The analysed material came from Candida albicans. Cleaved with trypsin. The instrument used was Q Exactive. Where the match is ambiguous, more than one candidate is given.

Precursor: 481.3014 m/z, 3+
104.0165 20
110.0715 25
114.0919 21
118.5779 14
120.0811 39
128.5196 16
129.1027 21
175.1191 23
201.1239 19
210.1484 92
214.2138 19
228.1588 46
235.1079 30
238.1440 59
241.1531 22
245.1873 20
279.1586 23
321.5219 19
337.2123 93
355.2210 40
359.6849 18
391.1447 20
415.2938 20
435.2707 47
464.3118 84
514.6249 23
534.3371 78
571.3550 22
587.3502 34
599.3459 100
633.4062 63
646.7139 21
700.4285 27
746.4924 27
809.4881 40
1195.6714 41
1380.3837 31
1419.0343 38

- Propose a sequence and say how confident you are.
  LRESLPLVVFLR
Confidence in the match: 99%

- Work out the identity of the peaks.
  599.35,b5
534.34,y4
633.41,y5
435.27,y3
809.49,b7
120.08,F immonium
746.49,y6
175.12,y1
571.36,a5

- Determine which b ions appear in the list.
  b5 and b7.

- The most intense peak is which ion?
  m/z 599.3459 is b5: the first 5 residues (LRESL), charge 1+.

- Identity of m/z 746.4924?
  The m/z 746.4924 peak is y6, meaning the last 6 residues (LVVFLR), charge 1+.

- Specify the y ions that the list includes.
  y1, y3, y4, y5 and y6.